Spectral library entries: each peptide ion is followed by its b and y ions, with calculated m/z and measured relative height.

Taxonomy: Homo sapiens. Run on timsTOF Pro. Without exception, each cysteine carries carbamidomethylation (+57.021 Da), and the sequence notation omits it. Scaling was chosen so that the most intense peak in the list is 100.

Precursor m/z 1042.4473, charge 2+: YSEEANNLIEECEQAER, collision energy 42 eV
375.199 34 y3
380.145 27 b3
503.257 46 y4
509.188 92 b4
580.225 100 b5
632.300 10 y5
694.268 69 b6
792.331 9 y6
921.373 40 y7
921.395 9 b8
1034.479 44 b9
1050.416 80 y8
1163.500 10 y9
1163.521 9 b10
1504.670 40 y12

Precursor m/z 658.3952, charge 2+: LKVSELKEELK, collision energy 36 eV
242.186 71 b2
260.197 71 y2
341.255 100 b3
389.239 36 y3
428.287 51 b4
518.282 77 y4
557.329 33 b5
646.377 90 y5
670.413 41 b6
759.461 53 y6
798.508 39 b7
888.504 77 y7
927.551 19 b8
975.536 87 y8
1056.594 10 b9
1074.604 71 y9
1169.678 39 b10
1202.699 46 y10

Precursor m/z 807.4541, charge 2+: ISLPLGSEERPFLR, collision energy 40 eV
532.324 29 y4
688.425 100 y5
797.440 66 b8
817.468 18 y6
1082.584 29 b10
1203.648 78 y10

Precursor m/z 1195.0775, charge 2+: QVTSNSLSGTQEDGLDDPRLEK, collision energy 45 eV
389.239 19 y3
642.393 100 y5
730.373 85 b7
757.420 25 y6
1042.553 92 y9
1347.602 88 b13
1517.708 69 b15